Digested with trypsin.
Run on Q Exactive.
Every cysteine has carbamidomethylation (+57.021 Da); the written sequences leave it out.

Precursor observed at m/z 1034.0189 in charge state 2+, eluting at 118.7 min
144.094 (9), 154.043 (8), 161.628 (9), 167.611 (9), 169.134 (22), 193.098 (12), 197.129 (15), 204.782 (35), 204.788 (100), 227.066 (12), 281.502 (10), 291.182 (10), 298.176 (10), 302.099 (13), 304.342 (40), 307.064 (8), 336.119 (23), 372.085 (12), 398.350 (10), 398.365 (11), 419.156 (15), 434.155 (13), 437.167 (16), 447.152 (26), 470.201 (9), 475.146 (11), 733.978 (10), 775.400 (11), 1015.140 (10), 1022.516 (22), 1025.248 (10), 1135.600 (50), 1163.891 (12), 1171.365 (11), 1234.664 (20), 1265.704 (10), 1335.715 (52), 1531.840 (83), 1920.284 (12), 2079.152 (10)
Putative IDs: {"EDGYAPVTVITFLDELER": "90%"}
PTMs: none; Molecular formula: C93H143N21O32; Precursor error: +1.2 ppm; Bonds covered: 6 of 17; Residues the ladder does not order: E1-G3, Y4-A5, P6-V7, T11-R18
Fragment matches: b2-H2O = 227.066, internal PVT = 298.176, b3 = 302.099, internal DGY = 336.119, b4-H2O = 447.152, y8 = 1022.516, y9 = 1135.600, y10 = 1234.664, y11 = 1335.715, y13 = 1531.840